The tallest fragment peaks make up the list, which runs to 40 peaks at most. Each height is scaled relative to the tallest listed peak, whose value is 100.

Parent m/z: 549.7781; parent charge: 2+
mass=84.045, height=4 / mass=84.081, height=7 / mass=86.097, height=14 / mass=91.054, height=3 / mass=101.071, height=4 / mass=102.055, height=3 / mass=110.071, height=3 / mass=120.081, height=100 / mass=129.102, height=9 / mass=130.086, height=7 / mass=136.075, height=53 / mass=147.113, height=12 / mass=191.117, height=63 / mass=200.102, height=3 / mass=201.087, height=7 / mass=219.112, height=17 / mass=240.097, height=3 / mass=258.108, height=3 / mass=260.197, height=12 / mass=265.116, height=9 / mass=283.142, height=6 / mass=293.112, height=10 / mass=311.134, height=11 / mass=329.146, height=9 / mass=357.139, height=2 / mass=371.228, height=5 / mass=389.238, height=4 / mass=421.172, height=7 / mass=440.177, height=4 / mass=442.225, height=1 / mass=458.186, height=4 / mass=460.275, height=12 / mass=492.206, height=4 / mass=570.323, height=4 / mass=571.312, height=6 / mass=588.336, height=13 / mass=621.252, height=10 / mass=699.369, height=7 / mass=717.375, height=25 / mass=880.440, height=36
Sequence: AFYEQAEIK
Confidence: very strong, 99%
Molecular formula: C51H75N11O16
Calculated mass: 1097.5393 Da
Share of listed intensity explained: 94%
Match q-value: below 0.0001
From protein: F-ATPase gamma subunit (MEDL_4040, A0A8S3PYB2)
Organism: Mytilus edulis
Observed mass: 1097.542 Da
Peak identities:
mz,ion
120.081,F immonium
191.117,a2
136.075,Y immonium
880.440,y7
717.375,y6
219.112,b2
86.097,L/I immonium
588.336,y5
147.113,y1
260.197,y2
460.275,y4
311.134,EQA-H2O internal
293.112,YE internal
265.116,YE-CO internal
129.102,y1-H2O
329.146,EQA internal
421.172,YEQ internal
84.081,K-NH3 immonium
699.369,y6-H2O
201.087,AE internal
130.086,y1-NH3
571.312,y5-NH3
371.228,y3-H2O
389.238,y3
84.045,E-H2O immonium
101.071,Q immonium
570.323,y5-H2O
492.206,YEQA internal
458.186,EQAE internal
258.108,EQ internal
240.097,EQ-H2O internal
200.102,QA internal
102.055,E immonium

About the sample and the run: Species: Mytilus edulis. Proteins were cut into peptides with trypsin. The experiment used Q Exactive as its mass spectrometer.